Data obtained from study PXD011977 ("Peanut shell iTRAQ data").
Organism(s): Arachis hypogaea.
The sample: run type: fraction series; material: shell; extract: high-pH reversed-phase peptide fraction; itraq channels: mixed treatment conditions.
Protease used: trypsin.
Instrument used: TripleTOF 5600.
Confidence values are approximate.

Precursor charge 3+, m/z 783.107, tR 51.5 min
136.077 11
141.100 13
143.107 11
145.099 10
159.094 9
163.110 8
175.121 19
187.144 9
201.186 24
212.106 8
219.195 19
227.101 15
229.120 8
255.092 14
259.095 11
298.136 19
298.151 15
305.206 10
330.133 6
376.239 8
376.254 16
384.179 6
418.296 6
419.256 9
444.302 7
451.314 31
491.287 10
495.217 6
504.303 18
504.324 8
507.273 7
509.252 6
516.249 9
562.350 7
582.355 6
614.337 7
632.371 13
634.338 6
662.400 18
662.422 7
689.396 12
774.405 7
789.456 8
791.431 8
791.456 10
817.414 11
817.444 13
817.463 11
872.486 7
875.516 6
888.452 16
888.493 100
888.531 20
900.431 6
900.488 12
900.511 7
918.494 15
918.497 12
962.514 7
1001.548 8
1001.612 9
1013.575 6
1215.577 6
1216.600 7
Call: [+304.2054]-AQQGQTLDSLLPEAFAVVR
Estimated confidence: 0.99
Other possibilities: nothing close
Calculated mass: 2346.2850 Da | Share of listed intensity explained: 37% | Bond coverage: 11 of 18 | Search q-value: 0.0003
Peak annotations:
136.077 11 unassigned
141.100 13 unassigned
143.107 11 unassigned
145.099 10 unassigned
159.094 9 unassigned
163.110 8 unassigned
175.121 19 y1
187.144 9 unassigned
201.186 24 unassigned
212.106 8 unassigned
219.195 19 unassigned
227.101 15 unassigned
229.120 8 unassigned
255.092 14 unassigned
259.095 11 unassigned
298.136 19 unassigned
298.151 15 unassigned
305.206 10 unassigned
330.133 6 unassigned
376.239 8 unassigned
376.254 16 b1
384.179 6 unassigned
418.296 6 unassigned
419.256 9 unassigned
444.302 7 y4
451.314 31 unassigned
491.287 10 unassigned
495.217 6 unassigned
504.303 18 b2
504.324 8 unassigned
507.273 7 unassigned
509.252 6 unassigned
516.249 9 internal PEAFA
562.350 7 unassigned
582.355 6 unassigned
614.337 7 unassigned
632.371 13 b3
634.338 6 unassigned
662.400 18 y6
662.422 7 unassigned
689.396 12 b4
774.405 7 y7-NH3
789.456 8 a5
791.431 8 y7
791.456 10 unassigned
817.414 11 unassigned
817.444 13 b5
817.463 11 unassigned
872.486 7 unassigned
875.516 6 unassigned
888.452 16 unassigned
888.493 100 y8
888.531 20 unassigned
900.431 6 unassigned
900.488 12 b6-H2O
900.511 7 unassigned
918.494 15 b6
918.497 12 unassigned
962.514 7 unassigned
1001.548 8 unassigned
1001.612 9 unassigned
1013.575 6 b7-H2O
1215.577 6 unassigned
1216.600 7 b9-NH3